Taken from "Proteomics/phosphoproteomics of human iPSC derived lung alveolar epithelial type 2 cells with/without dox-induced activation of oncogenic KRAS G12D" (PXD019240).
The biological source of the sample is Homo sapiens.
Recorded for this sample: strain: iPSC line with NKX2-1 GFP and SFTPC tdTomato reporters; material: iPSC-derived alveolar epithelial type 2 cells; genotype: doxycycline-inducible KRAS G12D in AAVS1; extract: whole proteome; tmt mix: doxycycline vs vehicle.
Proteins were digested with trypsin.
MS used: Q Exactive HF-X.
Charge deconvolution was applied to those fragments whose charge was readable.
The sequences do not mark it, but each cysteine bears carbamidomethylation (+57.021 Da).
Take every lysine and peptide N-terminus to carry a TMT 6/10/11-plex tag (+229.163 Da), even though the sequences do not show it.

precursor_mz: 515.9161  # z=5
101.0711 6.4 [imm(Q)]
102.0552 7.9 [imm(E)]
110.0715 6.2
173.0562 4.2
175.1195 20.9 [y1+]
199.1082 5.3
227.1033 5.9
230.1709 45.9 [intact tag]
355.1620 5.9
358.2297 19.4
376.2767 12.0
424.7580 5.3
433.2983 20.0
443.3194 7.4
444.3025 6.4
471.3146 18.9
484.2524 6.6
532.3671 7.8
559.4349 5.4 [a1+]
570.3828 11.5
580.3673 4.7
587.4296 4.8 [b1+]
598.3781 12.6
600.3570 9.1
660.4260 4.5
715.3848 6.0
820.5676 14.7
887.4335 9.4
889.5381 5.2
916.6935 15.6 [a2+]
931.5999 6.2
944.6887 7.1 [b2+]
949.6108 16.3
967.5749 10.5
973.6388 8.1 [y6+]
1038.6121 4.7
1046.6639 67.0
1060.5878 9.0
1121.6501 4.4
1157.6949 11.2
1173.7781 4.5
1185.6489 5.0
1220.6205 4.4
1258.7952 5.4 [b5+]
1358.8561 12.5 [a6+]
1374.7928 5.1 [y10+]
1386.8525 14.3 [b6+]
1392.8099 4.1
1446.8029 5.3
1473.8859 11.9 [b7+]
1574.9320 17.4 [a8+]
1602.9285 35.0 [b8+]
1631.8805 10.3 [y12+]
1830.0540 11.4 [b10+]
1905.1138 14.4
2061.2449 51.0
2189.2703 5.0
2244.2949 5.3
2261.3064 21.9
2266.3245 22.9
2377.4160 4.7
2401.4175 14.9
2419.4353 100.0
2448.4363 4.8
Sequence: KKPCGQSEINTLKR - secure
Modifications: only the fixed ones
Monoisotopic mass: 2574.5451 Da
Explained intensity: 29%
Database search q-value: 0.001
Protein match: Proline-serine-threonine phosphatase-interacting protein 2 (PSTPIP2, Q9H939)
Location: 62-75
Organism: Homo sapiens
Residues whose order the peaks leave open: P3-C4, I9-N10, T11-K13